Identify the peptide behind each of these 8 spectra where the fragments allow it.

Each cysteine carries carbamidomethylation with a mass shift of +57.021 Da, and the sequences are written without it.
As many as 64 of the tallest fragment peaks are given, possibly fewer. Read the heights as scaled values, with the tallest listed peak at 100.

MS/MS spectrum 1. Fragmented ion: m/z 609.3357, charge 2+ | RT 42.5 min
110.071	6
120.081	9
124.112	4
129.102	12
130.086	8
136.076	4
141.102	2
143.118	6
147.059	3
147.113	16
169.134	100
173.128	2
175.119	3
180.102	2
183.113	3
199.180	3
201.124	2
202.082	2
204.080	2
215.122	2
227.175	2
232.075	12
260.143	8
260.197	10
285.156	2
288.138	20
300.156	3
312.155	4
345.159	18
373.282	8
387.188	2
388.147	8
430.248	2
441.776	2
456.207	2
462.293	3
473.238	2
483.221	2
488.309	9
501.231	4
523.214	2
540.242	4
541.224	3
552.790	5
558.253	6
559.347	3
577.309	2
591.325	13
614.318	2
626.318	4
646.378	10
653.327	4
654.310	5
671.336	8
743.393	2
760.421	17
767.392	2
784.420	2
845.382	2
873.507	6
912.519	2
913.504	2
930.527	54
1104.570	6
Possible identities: {"[Carbamyl]-LMGLNSADLLK": 0.99}
Calculated monoisotopic mass: 1216.6486 Da
Peaks accounted for: y(9) 930.53, b(2) 288.14, b(3) 345.16, y(7) 760.42, y(1) 147.11, a(1) 129.10, y(2) 260.20, y(6) 646.38, y(4) 488.31, y(3) 373.28, a(2) 260.14, y(1)-NH3 130.09, int NSAD 388.15, y(8) 873.51, y(5) 559.35, int ADL 300.16, int LL-CO 199.18, int NS 202.08, int SADL 387.19, y(7)-NH3 743.39, y(9)-NH3 913.50, int LL 227.18, y(9)-H2O 912.52, int GLN 285.16, b(8) 845.38

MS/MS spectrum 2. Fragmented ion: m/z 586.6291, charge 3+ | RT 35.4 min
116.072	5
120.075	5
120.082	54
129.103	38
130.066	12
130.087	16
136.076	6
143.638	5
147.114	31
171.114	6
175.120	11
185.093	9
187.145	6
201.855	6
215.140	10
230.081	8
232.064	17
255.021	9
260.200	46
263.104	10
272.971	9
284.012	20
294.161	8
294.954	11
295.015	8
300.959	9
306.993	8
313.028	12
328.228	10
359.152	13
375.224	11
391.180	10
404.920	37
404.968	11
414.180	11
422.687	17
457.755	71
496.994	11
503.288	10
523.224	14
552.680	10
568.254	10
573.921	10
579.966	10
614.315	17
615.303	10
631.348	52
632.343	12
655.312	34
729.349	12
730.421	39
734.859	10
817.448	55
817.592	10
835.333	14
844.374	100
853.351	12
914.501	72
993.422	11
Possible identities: {"IGRTWN[Deamidated]DPSVQQDIK": 0.70, "IGRTWNDPSVQQDIK as its M+1 isotope": 0.20}
The 1 Da shift has two readings: isotope or deamidation.
Peaks accounted for (top candidate): y(8) 914.50, y(8)^2 457.76, y(7) 817.45, y(5) 631.35, y(2) 260.20, y(6) 730.42, y(1)-H2O 129.10, int PSVQQD 655.31, y(1) 147.11, y(5)-NH3 614.32, y(1)-NH3 130.09, y(3) 375.22, y(4) 503.29, b(2) 171.11

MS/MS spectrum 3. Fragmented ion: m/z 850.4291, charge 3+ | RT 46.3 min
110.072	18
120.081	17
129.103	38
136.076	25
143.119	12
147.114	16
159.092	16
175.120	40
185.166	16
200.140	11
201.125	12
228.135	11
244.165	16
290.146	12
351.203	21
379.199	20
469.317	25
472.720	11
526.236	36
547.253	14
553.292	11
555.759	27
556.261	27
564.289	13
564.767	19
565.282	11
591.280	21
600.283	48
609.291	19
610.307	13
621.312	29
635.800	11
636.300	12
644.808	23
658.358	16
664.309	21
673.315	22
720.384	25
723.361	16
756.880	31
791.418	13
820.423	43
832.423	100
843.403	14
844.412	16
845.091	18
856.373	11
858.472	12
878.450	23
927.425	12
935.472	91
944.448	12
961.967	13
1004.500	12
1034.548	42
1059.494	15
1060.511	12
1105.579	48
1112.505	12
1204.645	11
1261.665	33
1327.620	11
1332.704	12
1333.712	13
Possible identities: {"QPGLM[Oxidation]AQMATTAAGVAVGSAVGHTLGH": 0.85, "QPGLMAQM[Oxidation]ATTAAGVAVGSAVGHTLGH": 0.05}
Same sequence; the site is what is uncertain.
Calculated monoisotopic mass: 2548.2526 Da
Peaks accounted for (top candidate): y(10) 935.47, y(12) 1105.58, y(11) 1034.55, b(5)-NH3 526.24, y(14) 1261.67, y(6) 621.31, y(7) 720.38, y(9) 878.45, b(4)-NH3 379.20, imm H 110.07, y(8) 791.42, y(15) M+1 1333.71, y(5) 564.29, y(15) 1332.70, int AGV 228.14, b(8)-NH3 856.37, y(13) 1204.65, y(12)^2 553.29, b(14)-H2O 1327.62

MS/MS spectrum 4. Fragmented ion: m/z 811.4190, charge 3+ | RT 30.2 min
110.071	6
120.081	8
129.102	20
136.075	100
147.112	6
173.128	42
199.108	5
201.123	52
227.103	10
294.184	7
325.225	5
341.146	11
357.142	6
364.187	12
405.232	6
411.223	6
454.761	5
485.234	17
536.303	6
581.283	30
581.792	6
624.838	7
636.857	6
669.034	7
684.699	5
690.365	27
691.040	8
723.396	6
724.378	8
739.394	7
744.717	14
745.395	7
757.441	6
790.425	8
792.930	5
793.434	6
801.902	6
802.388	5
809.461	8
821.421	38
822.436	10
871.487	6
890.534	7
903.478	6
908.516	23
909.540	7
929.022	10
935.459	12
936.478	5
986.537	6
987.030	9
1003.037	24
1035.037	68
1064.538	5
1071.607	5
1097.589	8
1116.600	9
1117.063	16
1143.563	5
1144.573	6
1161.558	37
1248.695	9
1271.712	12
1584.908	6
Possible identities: {"SLYPDGSKPVKVPENPPSM[Oxidation]VFK": 0.90}
Calculated monoisotopic mass: 2431.2457 Da
Peaks accounted for: imm Y 136.08, y(19)^2 1035.04, b(2) 201.12, a(2) 173.13, y(7) 821.42, y(10) 1161.56, y(10)^2 581.28, y(19)^3 690.37, y(19)-CH4SO^2 1003.04, y(1)-H2O 129.10, int PDGSK 485.23, y(20)^3 744.72, b(3) 364.19, y(8) 935.46, b(12) 1271.71, int PEN 341.15, int PE 227.10, imm F 120.08, y(6) 724.38, y(2) 294.18, y(7)^2 411.22, b(17)^2 903.48, y(14)^2 M+1 793.43, y(1) 147.11, int PDGS 357.14, b(21)^2 1143.56, int KPV 325.23, y(14)^2 792.93, int PE-CO 199.11

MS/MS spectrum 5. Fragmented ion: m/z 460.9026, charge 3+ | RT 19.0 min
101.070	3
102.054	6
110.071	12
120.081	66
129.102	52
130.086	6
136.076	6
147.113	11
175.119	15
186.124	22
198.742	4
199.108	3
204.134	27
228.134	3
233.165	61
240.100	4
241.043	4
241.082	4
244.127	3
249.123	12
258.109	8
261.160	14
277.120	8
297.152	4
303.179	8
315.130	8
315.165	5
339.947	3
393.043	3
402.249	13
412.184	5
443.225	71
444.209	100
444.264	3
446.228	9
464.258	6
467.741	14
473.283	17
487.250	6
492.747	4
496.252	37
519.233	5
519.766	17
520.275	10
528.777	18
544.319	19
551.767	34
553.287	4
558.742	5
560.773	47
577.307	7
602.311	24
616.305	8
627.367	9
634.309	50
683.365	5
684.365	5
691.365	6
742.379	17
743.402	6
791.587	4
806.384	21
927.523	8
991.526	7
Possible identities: {"LFEGKDM[Oxidation]AAVQR": 0.99}
Calculated monoisotopic mass: 1379.6867 Da
Peaks accounted for: imm F 120.08, a(2) 233.17, y(11)^2 634.31, y(10)^2 560.77, y(9)^2 496.25, y(10)-H2O^2 551.77, y(11)-CH4SO^2 602.31, int GK 186.12, y(7) 806.38, y(5) 544.32, y(10)-CH4SO^2 528.78, y(4) 473.28, y(1) 175.12, y(8)^2 467.74, b(2) 261.16, y(3) 402.25, int FE-CO 249.12, int FE 277.12, y(2) 303.18, y(6) 691.37, y(9)-CH4SO^2 464.26, imm E 102.05, y(9)-H2O^2 487.25, int EGK 315.17, imm Q 101.07, int VQ 228.13

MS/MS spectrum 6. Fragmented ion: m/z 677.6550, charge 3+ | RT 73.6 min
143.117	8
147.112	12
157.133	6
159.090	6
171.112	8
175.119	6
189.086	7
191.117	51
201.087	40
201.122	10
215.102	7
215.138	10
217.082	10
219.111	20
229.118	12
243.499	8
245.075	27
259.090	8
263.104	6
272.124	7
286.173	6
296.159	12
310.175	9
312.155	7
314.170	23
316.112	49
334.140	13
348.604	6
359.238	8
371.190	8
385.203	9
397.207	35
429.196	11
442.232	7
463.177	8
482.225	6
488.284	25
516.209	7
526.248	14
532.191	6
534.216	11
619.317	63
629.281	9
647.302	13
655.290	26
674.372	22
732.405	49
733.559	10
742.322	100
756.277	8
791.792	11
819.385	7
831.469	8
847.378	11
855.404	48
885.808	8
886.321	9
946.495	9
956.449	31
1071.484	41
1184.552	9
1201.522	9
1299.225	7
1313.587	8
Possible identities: {"AFDEAIAELDTLSEESYK": 0.99}
Calculated monoisotopic mass: 2029.9368 Da
Peaks accounted for: y(6) 742.32, a(2) 191.12, int DEA 316.11, y(7) 855.40, y(9) 1071.48, int EA 201.09, y(3) 397.21, y(8) 956.45, int DE 245.08, y(5) 655.29, int EAI 314.17, b(2) 219.11, y(4) 526.25, b(6) 647.30, b(3) 334.14, int LD 229.12, y(1) 147.11, int EAI-H2O 296.16, b(5) 534.22, b(8) 847.38, int DEAI 429.20, int DT 217.08, int TL 215.14, int LS 201.12, int EAIA 385.20, b(6)-H2O 629.28, y(10) 1184.55, y(2) 310.18, int EE 259.09, b(4) 463.18, y(11) 1313.59, b(5)-H2O 516.21, int DT-CO 189.09, a(8) 819.39, int FD 263.10

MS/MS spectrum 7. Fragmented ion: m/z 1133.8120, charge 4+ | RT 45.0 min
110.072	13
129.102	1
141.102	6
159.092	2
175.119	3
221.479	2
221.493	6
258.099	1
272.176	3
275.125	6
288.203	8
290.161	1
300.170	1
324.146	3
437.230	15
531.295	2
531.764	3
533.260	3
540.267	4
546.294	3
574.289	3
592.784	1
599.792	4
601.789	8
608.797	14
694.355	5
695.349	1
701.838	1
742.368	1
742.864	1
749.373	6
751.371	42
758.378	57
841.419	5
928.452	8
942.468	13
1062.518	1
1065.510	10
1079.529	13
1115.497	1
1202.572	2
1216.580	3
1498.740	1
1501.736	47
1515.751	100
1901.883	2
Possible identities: {"[Acetyl]-SKRGMLTLKYPMEHGIITNWDDMEKIWHHTFYNELR": 0.90}
Calculated monoisotopic mass: 4531.2028 Da
Peaks accounted for: y(11) 1515.75, y(11)^2 758.38, int IWH 437.23, y(9)^2 608.80, y(8) 1079.53, imm H 110.07, y(7) 942.47, y(2) 288.20, int HH 275.13, y(11)-H2O^2 749.37, y(6) 841.42, y(5) 694.36, y(8)^2 540.27, y(9)-H2O^2 599.79, y(1) 175.12, int WH 324.15, y(9) 1216.58, int IW-CO 272.18, int IWHH 574.29, imm W 159.09, int IW 300.17, y(10)^2 701.84

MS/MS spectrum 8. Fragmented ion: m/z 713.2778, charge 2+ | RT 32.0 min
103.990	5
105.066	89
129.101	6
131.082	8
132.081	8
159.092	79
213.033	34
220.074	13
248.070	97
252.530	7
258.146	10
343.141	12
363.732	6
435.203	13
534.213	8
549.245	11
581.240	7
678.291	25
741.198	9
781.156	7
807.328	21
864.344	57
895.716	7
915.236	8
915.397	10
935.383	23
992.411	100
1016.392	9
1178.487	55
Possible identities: {"SCWGAGEENCQK": 0.99}
Calculated monoisotopic mass: 1424.5449 Da
Peaks accounted for: y(9) 992.41, b(2) 248.07, imm W 159.09, y(7) 864.34, y(10) 1178.49, y(5) 678.29, y(8) 935.38, y(6) 807.33, y(3) 435.20, a(2) 220.07, y(4) 549.25, y(2)-NH3 258.15, y(10)-NH3^2 581.24, y(1)-H2O 129.10

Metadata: This sample is of Homo sapiens origin. Fragmentation = HCD.